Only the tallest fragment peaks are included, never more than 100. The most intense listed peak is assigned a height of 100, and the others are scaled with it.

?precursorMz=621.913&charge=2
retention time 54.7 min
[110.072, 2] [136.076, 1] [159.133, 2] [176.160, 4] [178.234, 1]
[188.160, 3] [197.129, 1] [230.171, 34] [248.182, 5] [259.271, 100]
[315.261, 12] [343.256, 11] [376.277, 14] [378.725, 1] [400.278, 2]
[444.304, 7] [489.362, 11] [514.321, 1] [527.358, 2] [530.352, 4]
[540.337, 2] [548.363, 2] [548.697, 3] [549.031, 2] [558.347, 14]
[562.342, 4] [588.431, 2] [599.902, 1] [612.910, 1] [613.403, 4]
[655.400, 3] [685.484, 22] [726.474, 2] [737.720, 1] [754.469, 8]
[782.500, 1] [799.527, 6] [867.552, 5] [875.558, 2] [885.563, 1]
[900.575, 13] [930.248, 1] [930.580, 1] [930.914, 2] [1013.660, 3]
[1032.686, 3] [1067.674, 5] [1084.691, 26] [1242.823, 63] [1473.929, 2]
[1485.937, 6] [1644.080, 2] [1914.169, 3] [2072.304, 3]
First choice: [TMT6plex]-ITNPVLK[TMT6plex]
Estimated probability: 0.99
Mods: a TMT 6/10/11-plex tag on the N-terminus and a TMT 6/10/11-plex tag on K7 | Calculated monoisotopic mass: 1241.8113 Da | Cleavages seen: 6 of 6 | Protein match: Beta-xylosidase (xynB, P94489) | Species: Bacillus subtilis | Observed mass: 1241.811 Da | Order not fixed by the main ion series: none
Ions assigned: prec 1242.823, tag ion 230.171, y4 685.484, y1 376.277, b3 558.347, y6 900.575, a1 315.261, y2 489.362, b1 343.256, b5 754.469, b2 444.304, y5 799.527, b6 867.552, a3 530.352, prec-NH3++ 613.403, b4 655.400, y3 588.431, a5 726.474, b3-H2O 540.337, prec-H2O++ 612.910, y5-NH3 782.500

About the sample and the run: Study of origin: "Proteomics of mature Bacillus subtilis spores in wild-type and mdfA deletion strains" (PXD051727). Sample organism: Bacillus subtilis PY79. Sample conditions: strain: PY79; material: mature spores; extract: high pH reversed-phase peptide fraction; fraction: 7. The peptides result from digestion with trypsin. Measurements were performed with Orbitrap Fusion as the instrument.